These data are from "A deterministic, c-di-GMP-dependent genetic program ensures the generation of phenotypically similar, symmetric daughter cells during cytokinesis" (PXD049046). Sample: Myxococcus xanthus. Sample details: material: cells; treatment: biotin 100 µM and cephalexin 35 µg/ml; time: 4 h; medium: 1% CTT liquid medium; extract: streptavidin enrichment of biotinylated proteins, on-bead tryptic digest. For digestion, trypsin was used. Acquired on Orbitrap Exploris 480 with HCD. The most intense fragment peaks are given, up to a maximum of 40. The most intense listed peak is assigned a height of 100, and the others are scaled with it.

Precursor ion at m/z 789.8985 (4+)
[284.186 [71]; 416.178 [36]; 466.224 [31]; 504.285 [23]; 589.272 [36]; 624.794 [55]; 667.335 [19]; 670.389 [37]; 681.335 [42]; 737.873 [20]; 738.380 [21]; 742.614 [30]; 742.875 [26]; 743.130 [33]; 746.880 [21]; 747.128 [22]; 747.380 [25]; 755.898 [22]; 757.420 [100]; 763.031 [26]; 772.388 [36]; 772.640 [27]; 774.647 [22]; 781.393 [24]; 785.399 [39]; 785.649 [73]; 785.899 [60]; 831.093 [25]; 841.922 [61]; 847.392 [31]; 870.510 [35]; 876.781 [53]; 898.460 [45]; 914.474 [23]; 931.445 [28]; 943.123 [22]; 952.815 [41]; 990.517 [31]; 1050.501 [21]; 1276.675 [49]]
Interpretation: ATQDIHGAHVM[Oxidation]ALLGDSVTTDHISPAGNIAK, probability 90%
Modified residues: oxidation on M11; Calculated mass: 3155.5670 Da; Matched intensity: 71%; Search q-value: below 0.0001; Measured neutral mass: 3155.565 Da; Residues the ladder does not order: A1-T2, G7-H9, V10-M11, G15-D16, S17-D21, P25-K31
Annotation: 670.389 = y7, 757.420 = y8, 870.510 = y9, 504.285 = y10++, 755.898 = y15++, 841.922 = y17++, 898.460 = y18++, 990.517 = y20++, 831.093 = y25+++, 876.781 = y26+++, 914.474 = y27+++, 952.815 = y28+++, 746.880 = y29++++, 416.178 = b4, 931.445 = b9, 466.224 = b9++, 589.272 = b11++, 624.794 = b12++, 681.335 = b13++, 737.873 = b14++, 763.031 = b22+++, 747.380 = y15-NH3++, 785.399 = precursor-H2O++++, 785.649 = precursor-NH3++++, 738.380 = b14++ isotope, 747.128 = y29++++ isotope, 785.899 = precursor-NH3++++ isotope